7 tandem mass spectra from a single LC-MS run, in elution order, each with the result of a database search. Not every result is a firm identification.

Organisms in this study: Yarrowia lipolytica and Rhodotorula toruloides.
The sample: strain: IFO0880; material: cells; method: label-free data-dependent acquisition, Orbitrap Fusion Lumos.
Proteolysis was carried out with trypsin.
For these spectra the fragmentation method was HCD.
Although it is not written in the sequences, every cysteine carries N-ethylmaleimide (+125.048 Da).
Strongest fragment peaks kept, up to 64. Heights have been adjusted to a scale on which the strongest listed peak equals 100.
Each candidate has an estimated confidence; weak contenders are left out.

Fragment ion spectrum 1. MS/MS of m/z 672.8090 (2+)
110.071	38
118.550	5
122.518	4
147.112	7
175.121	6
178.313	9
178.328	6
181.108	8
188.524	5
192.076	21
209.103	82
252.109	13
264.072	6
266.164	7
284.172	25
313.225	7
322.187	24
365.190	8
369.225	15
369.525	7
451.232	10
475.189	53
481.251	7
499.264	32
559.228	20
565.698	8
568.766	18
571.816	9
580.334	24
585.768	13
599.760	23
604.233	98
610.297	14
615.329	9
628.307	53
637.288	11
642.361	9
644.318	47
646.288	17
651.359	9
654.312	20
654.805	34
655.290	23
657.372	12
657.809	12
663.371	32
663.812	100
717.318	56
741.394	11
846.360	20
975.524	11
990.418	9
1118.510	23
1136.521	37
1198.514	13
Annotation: 110.07 imm(H), 147.11 y1, 181.11 a2, 209.10 b2, 266.16 y2-H2O, 284.17 y2, 322.19 b3, 475.19 b4, 481.25 y4-H2O, 499.26 y4, 568.77 y9²⁺, 599.76 b10²⁺, 604.23 b5, 610.30 y5-H2O, 628.31 y5, 637.29 y10²⁺, 663.81 precursor-H2O²⁺, 717.32 b6, 741.39 y6, 846.36 b7, 1118.51 y9-H2O, 1136.52 y9, 1198.51 b10
Proposed sequence: AHLEELESQHK, carrying an aluminium ion in place of three protons (+23.958 Da) at an undetermined site
Confidence: high, 90%

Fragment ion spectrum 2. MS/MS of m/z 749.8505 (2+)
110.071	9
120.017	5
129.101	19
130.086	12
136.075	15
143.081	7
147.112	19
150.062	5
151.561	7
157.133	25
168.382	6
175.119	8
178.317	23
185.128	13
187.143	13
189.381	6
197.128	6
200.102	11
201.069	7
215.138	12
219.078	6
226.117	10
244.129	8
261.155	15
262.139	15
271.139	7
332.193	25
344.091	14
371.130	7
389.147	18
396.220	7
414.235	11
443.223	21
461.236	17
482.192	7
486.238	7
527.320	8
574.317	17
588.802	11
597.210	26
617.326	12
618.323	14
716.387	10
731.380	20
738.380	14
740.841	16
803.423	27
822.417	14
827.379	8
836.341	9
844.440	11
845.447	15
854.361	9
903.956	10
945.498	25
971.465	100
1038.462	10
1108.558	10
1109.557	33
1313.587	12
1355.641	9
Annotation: 129.10 y1-H2O, 130.09 y1-NH3, 147.11 y1, 157.13 a2, 185.13 b2, 244.13 y2-NH3, 261.16 y2, 332.19 y3, 443.22 y4-H2O, 461.24 y4, 482.19 b5, 574.32 y5, 597.21 b6, 716.39 y7, 740.84 precursor-H2O²⁺, 803.42 y8, 836.34 b9-H2O, 854.36 b9, 1038.46 b11
Proposed sequence: ALSGEDVSAALEANK, carrying an aluminium ion in place of three protons (+23.958 Da) at an undetermined site
Confidence: high, 90%

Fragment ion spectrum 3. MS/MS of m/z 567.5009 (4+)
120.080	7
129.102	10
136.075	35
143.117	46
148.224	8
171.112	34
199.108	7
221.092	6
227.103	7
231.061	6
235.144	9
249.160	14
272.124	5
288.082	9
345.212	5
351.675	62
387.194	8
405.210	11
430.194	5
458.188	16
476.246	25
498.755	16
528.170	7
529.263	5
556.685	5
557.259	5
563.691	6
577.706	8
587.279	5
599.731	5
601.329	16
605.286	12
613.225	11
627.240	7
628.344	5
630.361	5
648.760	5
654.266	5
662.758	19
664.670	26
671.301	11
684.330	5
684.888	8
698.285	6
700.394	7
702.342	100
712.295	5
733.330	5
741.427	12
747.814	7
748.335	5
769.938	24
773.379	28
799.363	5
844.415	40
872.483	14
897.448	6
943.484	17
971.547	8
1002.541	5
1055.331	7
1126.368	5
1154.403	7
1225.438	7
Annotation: 129.10 y1-H2O, 143.12 a2, 171.11 b2, 199.11 PE-CO internal, 227.10 PE internal, 231.06 DD internal, 272.12 DGV internal, 288.08 DDG internal, 351.68 y7²⁺, 387.19 y8²⁺, 405.21 y4, 430.19 a5, 458.19 b5, 476.25 y5, 529.26 a6, 557.26 b6, 587.28 y6-H2O, 605.29 y6, 671.30 b7, 684.33 y7-H2O, 702.34 y7, 733.33 y14²⁺, 773.38 y8, 844.42 y9, 943.48 y10, 1225.44 b11
Proposed sequence: VADDGVNMQELVVAAPEAGSNK plus an iron(III) ion in place of three protons (+52.911 Da), site not determined
Confidence: high, 90%
Protein: Putative subunit of the heterotrimeric G protein (AAT19DRAFT_16141, A0A2T0A5V4)
Protein positions: 42-63

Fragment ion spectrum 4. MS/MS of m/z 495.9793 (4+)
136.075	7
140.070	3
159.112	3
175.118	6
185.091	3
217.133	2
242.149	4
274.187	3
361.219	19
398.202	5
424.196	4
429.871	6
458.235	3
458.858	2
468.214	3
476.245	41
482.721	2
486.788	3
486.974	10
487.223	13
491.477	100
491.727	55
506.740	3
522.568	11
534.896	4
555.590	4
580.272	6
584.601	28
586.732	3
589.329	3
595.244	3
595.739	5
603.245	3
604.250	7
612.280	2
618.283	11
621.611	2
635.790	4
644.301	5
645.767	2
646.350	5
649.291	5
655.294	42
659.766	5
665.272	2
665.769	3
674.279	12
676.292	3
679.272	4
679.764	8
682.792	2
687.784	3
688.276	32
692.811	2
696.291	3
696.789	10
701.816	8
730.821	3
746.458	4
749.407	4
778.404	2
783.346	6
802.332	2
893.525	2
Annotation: no ion series assigned
Proposed sequence: no peptide assigned

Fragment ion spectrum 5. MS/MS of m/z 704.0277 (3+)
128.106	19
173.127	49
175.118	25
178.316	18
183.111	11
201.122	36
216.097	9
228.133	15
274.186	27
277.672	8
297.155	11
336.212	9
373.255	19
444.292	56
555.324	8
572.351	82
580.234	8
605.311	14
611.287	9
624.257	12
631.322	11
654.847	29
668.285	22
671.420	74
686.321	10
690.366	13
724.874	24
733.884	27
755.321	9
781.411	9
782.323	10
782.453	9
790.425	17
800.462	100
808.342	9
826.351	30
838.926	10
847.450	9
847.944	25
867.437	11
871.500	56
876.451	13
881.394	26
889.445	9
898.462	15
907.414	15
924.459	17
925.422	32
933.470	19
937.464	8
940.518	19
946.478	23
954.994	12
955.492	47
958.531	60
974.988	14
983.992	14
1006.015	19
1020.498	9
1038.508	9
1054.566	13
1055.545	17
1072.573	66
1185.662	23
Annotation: 173.13 a2, 175.12 y1, 183.11 b2-H2O, 201.12 b2, 216.10 TN internal, 228.13 IN internal, 274.19 y2, 297.16 b3-H2O, 336.21 y6²⁺, 373.26 y3, 444.29 y4, 555.32 y5-NH3, 572.35 y5, 668.29 b6, 671.42 y6, 755.32 b7, 782.45 y7-H2O, 800.46 y7, 808.34 b8-H2O, 826.35 b8, 838.93 y16-H2O²⁺, 847.94 y16²⁺, 871.50 y8, 889.45 y17-H2O²⁺, 898.46 y17²⁺, 907.41 b9-H2O, 925.42 b9, 940.52 y9-H2O, 946.48 y18-H2O²⁺, 955.49 y18²⁺, 958.53 y9, 1006.02 y19²⁺, 1020.50 b10-H2O, 1038.51 b10, 1054.57 y10-H2O, 1055.55 y10-NH3, 1072.57 y10, 1185.66 y11
Proposed sequence: VTNTDISAVINSAEVQAVVR, carrying an aluminium ion in place of three protons (+23.958 Da) at an undetermined site
Confidence: high, 90%

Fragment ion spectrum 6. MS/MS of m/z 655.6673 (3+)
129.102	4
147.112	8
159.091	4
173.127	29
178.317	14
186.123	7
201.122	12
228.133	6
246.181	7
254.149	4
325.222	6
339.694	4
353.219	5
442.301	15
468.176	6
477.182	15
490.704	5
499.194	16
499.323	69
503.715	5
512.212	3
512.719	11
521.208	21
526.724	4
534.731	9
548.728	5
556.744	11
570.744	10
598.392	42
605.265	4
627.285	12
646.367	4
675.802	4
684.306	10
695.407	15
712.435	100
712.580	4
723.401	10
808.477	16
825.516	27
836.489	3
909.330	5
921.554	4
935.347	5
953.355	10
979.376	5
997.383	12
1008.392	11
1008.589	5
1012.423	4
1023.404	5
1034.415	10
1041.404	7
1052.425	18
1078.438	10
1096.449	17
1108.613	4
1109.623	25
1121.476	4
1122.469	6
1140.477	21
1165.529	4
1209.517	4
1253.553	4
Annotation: 129.10 y1-H2O, 147.11 y1, 173.13 y3²⁺, 228.13 LN internal, 246.18 y2, 254.15 VGP internal, 353.22 VGPV internal, 442.30 y4, 499.32 y5, 598.39 y6, 695.41 y7-NH3, 712.44 y7, 825.52 y8, 1023.40 b10-H2O, 1041.40 b10, 1122.47 b11-H2O, 1140.48 b11, 1253.55 b12
Proposed sequence: GAPTTFTPEDVLNVGPVVK, carrying an aluminium ion in place of three protons (+23.958 Da) at an undetermined site
Confidence: high, 90%

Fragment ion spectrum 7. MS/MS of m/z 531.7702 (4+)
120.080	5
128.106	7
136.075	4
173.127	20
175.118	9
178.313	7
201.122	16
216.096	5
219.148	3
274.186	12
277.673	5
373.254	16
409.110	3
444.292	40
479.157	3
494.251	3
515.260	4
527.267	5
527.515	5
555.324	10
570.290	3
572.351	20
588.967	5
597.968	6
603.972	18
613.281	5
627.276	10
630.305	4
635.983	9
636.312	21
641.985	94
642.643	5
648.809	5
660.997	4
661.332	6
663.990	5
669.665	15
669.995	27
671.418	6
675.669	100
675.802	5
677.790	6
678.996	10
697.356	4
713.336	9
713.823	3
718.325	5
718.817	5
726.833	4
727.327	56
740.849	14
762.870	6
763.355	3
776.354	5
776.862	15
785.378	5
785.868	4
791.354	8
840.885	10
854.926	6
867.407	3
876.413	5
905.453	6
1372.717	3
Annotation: 173.13 a2, 175.12 y1, 201.12 b2, 274.19 y2, 373.25 y3, 444.29 y4, 527.27 precursor-H2O⁴⁺, 527.52 precursor-NH3⁴⁺, 555.32 y5-NH3, 572.35 y5, 671.42 y6, 697.36 y13²⁺, 713.34 b7-H2O, 854.93 y16²⁺, 905.45 y17²⁺
Proposed sequence: VTNTDISAVINSAEVQAVVR + a calcium ion in place of two protons (+37.947 Da) (site open)
Confidence: high, 90%